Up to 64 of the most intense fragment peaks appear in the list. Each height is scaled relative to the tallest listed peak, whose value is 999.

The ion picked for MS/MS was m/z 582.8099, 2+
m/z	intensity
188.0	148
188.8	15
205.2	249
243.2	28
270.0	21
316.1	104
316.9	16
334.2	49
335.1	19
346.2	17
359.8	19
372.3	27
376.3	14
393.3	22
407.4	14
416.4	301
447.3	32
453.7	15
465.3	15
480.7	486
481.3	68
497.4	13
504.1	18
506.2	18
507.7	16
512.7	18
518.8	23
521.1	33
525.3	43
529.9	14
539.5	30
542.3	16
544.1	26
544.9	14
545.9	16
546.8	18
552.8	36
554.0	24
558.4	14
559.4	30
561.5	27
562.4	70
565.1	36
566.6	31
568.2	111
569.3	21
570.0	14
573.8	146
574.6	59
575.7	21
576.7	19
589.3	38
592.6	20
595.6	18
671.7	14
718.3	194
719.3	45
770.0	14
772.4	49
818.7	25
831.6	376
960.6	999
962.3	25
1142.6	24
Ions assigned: y1-NH3 = 188.0, y1 = 205.2, y2-H2O = 316.1, y2 = 334.2, b1 = 393.3, y3 = 447.3, a3 = 561.5, p-H2O++ = 573.8, b3 = 589.3, b4 = 718.3, b4 M+1 = 719.3, y6 = 772.4, b5 = 831.6, b6 = 960.6
Potential peptides:
  (+229.16)-YPVELEW (99%)
Elemental formula: C54[13C]4H82N9[15N]O15
Calculated monoisotopic mass: 1163.6066 Da
Precursor error: -1.1 ppm
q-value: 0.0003
Neutral mass: 1163.605 Da

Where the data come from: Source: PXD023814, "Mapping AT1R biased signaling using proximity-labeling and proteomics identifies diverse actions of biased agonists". The biological source of the sample is Homo sapiens. Sample details: material: cells (streptavidin-enriched proximity-labeled proteins); genotype: doxycycline-inducible AT1R-APEX overexpression; extract: biotin-streptavidin enrichment; method: TMT multiplexed labeling, Orbitrap. The peptides result from digestion with trypsin. Peptide fragmentation: CID. Low-resolution MS/MS; allow 0.5 m/z on fragment masses.